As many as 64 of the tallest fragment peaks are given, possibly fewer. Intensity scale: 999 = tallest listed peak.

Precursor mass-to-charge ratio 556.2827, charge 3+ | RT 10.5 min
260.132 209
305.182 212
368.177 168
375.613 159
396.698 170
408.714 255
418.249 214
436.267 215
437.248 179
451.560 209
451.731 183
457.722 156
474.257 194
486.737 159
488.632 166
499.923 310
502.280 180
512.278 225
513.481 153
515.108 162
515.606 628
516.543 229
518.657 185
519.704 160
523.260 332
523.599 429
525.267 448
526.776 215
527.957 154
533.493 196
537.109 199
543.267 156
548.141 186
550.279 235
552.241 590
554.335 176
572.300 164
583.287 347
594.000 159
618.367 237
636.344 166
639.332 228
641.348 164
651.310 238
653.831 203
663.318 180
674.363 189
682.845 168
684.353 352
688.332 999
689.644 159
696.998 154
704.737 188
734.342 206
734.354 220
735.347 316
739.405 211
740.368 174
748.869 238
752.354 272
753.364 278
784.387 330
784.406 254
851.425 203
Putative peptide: VAEHDVTVKYYGKAS (confidence 0.90)
Mods: none
Formula: C75H115N19O24
Calculated mass: 1665.8362 Da
Cleavages seen: 10 of 14
Protein match: Xaa-Arg dipeptidase (Pm20d2, A3KG59)
Species: Mus musculus
Peaks accounted for: y3 305.182 | y7^2 408.714 | y14^3 523.260 | y5 525.267 | prec-H2O^3 550.279 | b5 552.241 | b6 651.310 | y12^2 684.353 | y6 688.332 | b7-H2O 734.342 | y13-NH3^2 740.368 | y13^2 748.869 | b7 752.354 | y14^2 784.387 | b8 851.425

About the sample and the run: organism=Mus musculus. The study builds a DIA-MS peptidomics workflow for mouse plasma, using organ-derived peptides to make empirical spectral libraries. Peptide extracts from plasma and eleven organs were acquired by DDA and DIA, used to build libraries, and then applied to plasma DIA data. Recorded for this sample: material: muscle; extract: endogenous peptide extract. The analysis was done without digesting the sample with a protease. Analysis was carried out on timsTOF HT.